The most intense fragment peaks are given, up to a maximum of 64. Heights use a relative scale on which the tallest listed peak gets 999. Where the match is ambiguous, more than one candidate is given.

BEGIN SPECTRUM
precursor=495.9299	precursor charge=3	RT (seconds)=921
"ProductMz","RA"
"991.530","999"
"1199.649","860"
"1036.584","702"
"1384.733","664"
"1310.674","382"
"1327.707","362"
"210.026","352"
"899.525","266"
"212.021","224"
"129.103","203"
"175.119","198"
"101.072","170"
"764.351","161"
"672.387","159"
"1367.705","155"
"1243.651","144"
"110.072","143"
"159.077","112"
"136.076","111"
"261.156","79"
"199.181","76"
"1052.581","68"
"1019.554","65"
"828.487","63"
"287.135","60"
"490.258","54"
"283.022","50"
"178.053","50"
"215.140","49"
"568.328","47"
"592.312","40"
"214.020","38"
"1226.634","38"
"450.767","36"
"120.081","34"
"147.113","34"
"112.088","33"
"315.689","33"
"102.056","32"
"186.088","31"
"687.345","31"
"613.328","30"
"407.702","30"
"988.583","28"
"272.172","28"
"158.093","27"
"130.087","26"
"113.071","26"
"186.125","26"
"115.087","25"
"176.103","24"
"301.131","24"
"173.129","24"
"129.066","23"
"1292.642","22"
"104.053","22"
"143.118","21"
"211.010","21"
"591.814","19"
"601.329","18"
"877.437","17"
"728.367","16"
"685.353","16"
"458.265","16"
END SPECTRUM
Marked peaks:
  101.072 immonium Q
  104.053 immonium M
  110.072 immonium H
  112.088 immonium R-NH3
  136.076 immonium Y
  158.093 y1-NH3
  159.077 b2
  175.119 y1
  186.088 int GQ
  287.135 b3
  301.131 int YH
  407.702 b7 2+
  490.258 parent-NH3 3+
  591.814 y10-NH3 2+
  672.387 y6
  828.487 y7
  899.525 y8
  1019.554 y9-NH3
  1036.584 y9
  1199.649 y10
  1310.674 y11-NH3
  1327.707 y11
  1367.705 y12-NH3
  1384.733 y12
Putative IDs:
#1 TGQYHARPMVVAR, 99%
Modifications: none
Calculated mass: 1484.7671 Da
Precursor error: +0.6 ppm
Explained intensity: 59%
Backbone bonds with an ion: 8 of 12
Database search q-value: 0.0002
Protein match: Pyridoxamine 5'phosphate oxidase family superfamily protein (ACA1_170220, L8HFI3)
Neutral mass: 1484.768 Da
Residues the ladder does not order: P8-A12

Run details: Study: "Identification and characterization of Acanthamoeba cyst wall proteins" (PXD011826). Species of origin: Acanthamoeba castellanii str. Neff. Experimental condition: strain: Neff; material: purified mature cyst walls. Enzyme: trypsin.